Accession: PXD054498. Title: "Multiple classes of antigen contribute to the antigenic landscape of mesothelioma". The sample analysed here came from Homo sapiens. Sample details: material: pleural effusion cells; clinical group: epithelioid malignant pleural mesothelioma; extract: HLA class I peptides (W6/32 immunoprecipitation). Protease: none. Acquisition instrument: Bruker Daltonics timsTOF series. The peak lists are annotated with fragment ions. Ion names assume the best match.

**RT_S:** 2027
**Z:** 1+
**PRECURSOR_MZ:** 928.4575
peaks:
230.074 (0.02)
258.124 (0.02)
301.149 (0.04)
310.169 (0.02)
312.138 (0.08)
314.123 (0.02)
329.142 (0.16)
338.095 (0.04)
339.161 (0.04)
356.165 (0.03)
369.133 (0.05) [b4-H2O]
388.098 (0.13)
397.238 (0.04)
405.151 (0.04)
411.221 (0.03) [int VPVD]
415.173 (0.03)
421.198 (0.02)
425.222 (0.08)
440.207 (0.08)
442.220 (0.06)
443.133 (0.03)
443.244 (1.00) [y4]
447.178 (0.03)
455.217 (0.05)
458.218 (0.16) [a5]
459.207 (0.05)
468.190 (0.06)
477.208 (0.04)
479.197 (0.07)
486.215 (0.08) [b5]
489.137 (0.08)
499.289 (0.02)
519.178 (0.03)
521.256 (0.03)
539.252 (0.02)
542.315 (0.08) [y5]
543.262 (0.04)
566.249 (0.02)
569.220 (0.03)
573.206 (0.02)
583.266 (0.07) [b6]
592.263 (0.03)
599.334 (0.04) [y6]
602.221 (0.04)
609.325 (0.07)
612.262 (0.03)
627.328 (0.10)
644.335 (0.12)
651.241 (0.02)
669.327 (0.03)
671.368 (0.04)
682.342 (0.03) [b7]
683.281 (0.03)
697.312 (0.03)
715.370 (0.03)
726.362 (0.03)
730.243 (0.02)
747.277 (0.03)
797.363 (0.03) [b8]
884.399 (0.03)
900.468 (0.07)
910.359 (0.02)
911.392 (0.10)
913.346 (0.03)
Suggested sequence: EEAGVPVDL (near certain)
PTMs: none; Precursor mass error: -5.1 ppm; Intensity explained: 39%; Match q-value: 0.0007; From protein: Patatin-like phospholipase domain-containing protein 6 (PNPLA6, Q8IY17); Residues: 1001-1009; Neutral mass: 927.450 Da